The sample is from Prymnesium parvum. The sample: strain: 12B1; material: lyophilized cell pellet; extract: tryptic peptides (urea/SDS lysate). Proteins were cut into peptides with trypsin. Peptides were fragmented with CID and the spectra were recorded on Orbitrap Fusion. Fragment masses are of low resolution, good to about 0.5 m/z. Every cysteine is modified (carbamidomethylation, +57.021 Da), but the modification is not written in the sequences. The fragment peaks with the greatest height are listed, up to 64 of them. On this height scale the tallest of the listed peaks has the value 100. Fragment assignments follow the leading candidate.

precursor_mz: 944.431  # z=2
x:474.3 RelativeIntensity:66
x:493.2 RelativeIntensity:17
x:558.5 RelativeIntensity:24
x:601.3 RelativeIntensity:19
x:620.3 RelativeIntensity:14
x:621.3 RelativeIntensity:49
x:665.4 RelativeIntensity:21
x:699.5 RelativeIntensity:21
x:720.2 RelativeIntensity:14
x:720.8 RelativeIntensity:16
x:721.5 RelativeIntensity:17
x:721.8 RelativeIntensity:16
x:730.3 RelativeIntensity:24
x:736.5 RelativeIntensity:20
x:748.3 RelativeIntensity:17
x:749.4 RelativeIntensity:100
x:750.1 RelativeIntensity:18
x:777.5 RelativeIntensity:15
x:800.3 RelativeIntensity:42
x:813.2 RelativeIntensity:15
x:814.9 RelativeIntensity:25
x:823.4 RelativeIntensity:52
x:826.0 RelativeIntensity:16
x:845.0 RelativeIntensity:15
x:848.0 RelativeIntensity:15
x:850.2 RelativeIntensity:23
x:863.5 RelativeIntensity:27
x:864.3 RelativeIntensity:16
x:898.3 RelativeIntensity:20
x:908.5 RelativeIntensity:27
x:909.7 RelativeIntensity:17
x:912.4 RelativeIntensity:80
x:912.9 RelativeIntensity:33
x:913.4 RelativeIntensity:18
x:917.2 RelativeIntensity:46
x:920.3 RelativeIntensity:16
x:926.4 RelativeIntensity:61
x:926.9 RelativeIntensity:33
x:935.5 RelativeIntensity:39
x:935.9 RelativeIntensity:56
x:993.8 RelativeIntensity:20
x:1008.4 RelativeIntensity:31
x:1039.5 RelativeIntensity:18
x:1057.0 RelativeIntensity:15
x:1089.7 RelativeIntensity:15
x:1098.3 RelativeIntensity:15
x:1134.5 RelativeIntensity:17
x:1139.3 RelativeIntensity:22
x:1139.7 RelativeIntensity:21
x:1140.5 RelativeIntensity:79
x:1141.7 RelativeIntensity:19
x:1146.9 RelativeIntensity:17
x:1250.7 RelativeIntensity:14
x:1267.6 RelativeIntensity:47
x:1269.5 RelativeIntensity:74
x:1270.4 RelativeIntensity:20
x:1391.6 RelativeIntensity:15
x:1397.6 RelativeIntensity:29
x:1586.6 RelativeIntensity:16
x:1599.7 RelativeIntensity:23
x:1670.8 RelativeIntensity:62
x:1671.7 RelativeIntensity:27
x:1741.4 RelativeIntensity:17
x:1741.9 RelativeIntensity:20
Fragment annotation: {"y5": 474.3, "y6": 621.3, "y7": 749.4, "y10": 1140.5, "y11": 1269.5, "y12": 1397.6, "y12++": 699.5, "y14++": 823.4, "b6": 748.3, "b10": 1267.6, "b13": 1599.7, "b14": 1670.8, "b5-H2O": 601.3, "b6-H2O": 730.3, "b8-H2O": 1008.4, "prec-H2O++": 935.9, "y10 isotope": 1141.7, "y11 isotope": 1270.4, "b14 isotope": 1671.7}
Peptide: LETFQEM(+15.99)MLQM(+15.99)NAAAK (0.70); or LETFQEMM(+15.99)LQM(+15.99)NAAAK (0.25)
Same sequence; the site is what is uncertain.
Taxon: Prymnesium parvum
Neutral mass: 1886.847 Da